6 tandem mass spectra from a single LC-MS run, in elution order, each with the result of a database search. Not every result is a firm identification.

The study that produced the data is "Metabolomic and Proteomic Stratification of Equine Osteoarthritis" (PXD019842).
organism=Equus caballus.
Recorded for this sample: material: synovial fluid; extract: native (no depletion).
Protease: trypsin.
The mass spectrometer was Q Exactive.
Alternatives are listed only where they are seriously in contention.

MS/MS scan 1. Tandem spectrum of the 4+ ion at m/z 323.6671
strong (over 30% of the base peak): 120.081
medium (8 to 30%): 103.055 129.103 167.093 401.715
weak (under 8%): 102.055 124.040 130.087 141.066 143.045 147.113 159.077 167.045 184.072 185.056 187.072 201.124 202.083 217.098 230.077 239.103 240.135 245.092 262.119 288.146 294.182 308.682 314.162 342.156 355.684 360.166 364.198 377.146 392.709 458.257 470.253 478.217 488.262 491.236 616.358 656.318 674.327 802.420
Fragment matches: imm E at 102.055, imm F at 120.081, y1-H2O at 129.103, y1-NH3 at 130.087, y1 at 147.113, int(GE-CO) at 159.077, int(GE) at 187.072, int(ND-CO) at 202.083, int(ND) at 230.077, b2-NH3 at 245.092, b2 at 262.119, y2 at 294.182, y4++ at 308.682, int(H(+57.02)F-CO) at 314.162, int(H(+57.02)F) at 342.156, y5-H2O++ at 364.198, b3 at 377.146, y6-H2O++ at 392.709, y6++ at 401.715, y7++ at 458.257, y3-H2O at 470.253, y3 at 488.262, y4 at 616.358, y6 at 802.420
Best match: FNDLGEKH(+57.02)FK 0.75 / anything else 0.25

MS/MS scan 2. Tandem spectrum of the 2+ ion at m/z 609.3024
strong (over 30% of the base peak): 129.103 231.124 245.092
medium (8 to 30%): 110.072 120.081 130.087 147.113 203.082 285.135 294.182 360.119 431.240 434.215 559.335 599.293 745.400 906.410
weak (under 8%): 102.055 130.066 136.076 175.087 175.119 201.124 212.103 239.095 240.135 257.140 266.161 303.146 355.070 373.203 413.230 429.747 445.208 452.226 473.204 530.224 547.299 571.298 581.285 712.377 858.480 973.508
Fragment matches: imm E at 102.055, imm H at 110.072, imm F at 120.081, y1-H2O at 129.103, y1-NH3 at 130.087, y1 at 147.113, b2 at 245.092, int(HF-CO) at 257.140, int(KH) at 266.161, int(HF) at 285.135, y2 at 294.182, b3 at 360.119, y6++ at 373.203, y3-H2O at 413.230, y7++ at 429.747, y3 at 431.240, a4 at 445.208, int(GEKH) at 452.226, b4 at 473.204, b5 at 530.224, y4 at 559.335, y6 at 745.400, y7 at 858.480, b8-H2O at 906.410, y8 at 973.508
Best match: FN(-17.03)DLGEKHFK 0.75 / anything else 0.25

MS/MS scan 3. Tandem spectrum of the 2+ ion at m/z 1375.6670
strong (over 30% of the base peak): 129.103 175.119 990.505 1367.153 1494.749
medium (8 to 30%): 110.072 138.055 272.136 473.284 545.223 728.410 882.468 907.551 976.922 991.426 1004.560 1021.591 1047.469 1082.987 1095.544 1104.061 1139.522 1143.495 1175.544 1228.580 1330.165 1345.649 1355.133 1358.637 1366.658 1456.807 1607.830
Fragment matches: imm H at 110.072, y1 at 175.119, y2-NH3 at 272.136, y4 at 473.284, b4 at 545.223, y15++ at 882.468, y8 at 907.551, y17++ at 990.505, y9-NH3 at 1004.560, y9 at 1021.591, b17++ at 1047.469, b18++ at 1082.987, b19++ at 1139.522, b9 at 1143.495, prec-H2O++ at 1366.658, prec-NH3++ at 1367.153, y13 at 1494.749, y14 at 1607.830
Best match: C(+39.99)C(+57.02)KLPESERLPC(+57.02)SENHLALALNR 0.70 / anything else 0.30

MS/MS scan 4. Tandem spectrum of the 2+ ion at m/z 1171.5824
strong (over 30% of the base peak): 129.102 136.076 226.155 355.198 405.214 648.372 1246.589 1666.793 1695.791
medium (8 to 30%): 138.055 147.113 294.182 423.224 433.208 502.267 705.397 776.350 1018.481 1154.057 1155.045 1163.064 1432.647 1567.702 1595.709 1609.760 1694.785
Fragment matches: y1-H2O at 129.102, imm Y at 136.076, y1 at 147.113, int(PK) at 226.155, y2 at 294.182, int(PKE) at 355.198, y3-H2O at 405.214, y3 at 423.224, int(PKEF) at 502.267, y5 at 648.372, b6 at 776.350, b8 at 1018.481, prec-NH3++ at 1163.064, b10 at 1246.589, b12 at 1432.647, b13 at 1595.709, a14 at 1666.793, b14 at 1694.785, b14 isotope at 1695.791
Best match: (+57.02)-RPC(+57.02)FSALELDEGYVPKEFK 0.45 / anything else 0.55

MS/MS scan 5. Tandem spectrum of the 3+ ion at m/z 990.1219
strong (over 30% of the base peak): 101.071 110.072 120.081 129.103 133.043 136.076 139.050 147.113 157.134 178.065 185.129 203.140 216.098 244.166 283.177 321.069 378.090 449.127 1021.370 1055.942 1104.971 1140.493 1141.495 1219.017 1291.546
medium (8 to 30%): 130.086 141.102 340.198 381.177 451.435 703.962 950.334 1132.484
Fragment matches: imm Q at 101.071, imm F at 120.081, a1 at 133.043, y2-H2O at 185.129, y2 at 203.140, b2 at 321.069, int(GPK(+57.02)) at 340.198, b3 at 378.090, b4 at 449.127, b8 at 950.334, b9 at 1021.370, b19++ at 1104.971, b20++ at 1140.493, b22-NH3++ at 1219.017, b23++ at 1291.546
Best match: C(+57.02)C(+57.02)GAEDKEAC(+57.02)FAEEGPK(+57.02)LVASSQLALA 0.15 / C(+57.02)C(+57.02)GAEDKEAC(+57.02)FAE(+57.02)EGPKLVASSQLALA 0.10 / C(+57.02)C(+57.02)GAEDKEAC(+57.02)FAEE(+57.02)GPKLVASSQLALA 0.10 / anything else 0.65
The doubt is over which residue is modified.

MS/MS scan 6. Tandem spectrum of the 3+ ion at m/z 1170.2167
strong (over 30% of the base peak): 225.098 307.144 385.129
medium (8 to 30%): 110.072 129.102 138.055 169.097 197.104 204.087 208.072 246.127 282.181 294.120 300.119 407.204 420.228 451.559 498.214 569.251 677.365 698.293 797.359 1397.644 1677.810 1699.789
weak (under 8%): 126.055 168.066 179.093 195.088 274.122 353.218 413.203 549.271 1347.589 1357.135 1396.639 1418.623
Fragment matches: imm H at 110.072, y1-H2O at 129.102, int(PA) at 169.097, a2 at 197.104, b2 at 225.098, int(C(+57.02)I-CO) at 246.127, int(C(+57.02)I) at 274.122, int(LPA) at 282.181, int(PSD) at 300.119, y2 at 307.144, int(PALA) at 353.218, b3 at 385.129, int(DLPS) at 413.203, y3 at 420.228, b4 at 498.214, y4 at 549.271, b5 at 569.251, y5 at 677.365, b6 at 698.293, b7 at 797.359, y11 at 1347.589, b12 at 1397.644, y12 at 1418.623, y15 at 1699.789
Best match: SHC(+57.02)IAEVKEDDLPSDLPALAADFAEDKEIC(+57.02)K + a sodium ion in place of a proton (+21.982 Da) (site open) 0.40 / anything else 0.60